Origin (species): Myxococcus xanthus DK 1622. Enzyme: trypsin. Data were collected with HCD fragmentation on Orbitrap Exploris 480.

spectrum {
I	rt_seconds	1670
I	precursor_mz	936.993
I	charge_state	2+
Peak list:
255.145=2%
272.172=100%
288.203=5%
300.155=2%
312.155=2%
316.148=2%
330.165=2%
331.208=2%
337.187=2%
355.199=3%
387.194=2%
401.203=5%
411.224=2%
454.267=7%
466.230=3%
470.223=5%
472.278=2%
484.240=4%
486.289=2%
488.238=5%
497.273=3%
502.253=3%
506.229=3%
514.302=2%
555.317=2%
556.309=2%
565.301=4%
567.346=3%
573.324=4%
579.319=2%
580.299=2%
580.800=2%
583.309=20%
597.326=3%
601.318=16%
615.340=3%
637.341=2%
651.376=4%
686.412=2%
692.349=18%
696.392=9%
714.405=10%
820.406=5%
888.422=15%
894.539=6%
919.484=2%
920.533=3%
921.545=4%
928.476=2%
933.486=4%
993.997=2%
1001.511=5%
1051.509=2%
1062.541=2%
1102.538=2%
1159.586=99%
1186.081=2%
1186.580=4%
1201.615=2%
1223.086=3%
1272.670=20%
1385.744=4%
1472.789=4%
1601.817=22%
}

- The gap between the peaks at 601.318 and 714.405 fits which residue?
  The gap equals 113.087 and corresponds to leucine or isoleucine (L/I), which has a residue mass of 113.084.

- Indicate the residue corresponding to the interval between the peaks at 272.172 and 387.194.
  The peaks are 115.022 apart, matching aspartate (D) with residue mass 115.027.

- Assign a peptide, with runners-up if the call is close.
  - TAVESLLPELQPHADPR	99%

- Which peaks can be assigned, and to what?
  255.15 y2-NH3, 272.17 y2, 300.16 int AVE, 312.16 int ESL-H2O, 316.15 int VES, 330.17 int ESL, 387.19 y3, 401.20 b4, 470.22 b5-H2O, 488.24 b5, 565.30 int PELQP, 573.32 a6, 580.30 y10++, 580.80 y10++ isotope, 583.31 b6-H2O, 601.32 b6, 686.41 a7, 692.35 y6, 696.39 b7-H2O, 714.41 b7, 820.41 y7, 928.48 precursor-NH3++, 933.49 y8, 1062.54 y9, 1159.59 y10, 1272.67 y11, 1385.74 y12, 1472.79 y13, 1601.82 b15

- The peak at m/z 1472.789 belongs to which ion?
  Assignment for m/z 1472.789: y13, i.e. the last 13 residues (SLLPELQPHADPR), charge 1+.

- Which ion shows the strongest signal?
  The peak at m/z 272.172 is the ion y2, which here means the last 2 residues (PR), charge 1+.

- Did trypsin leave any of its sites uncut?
  There are none.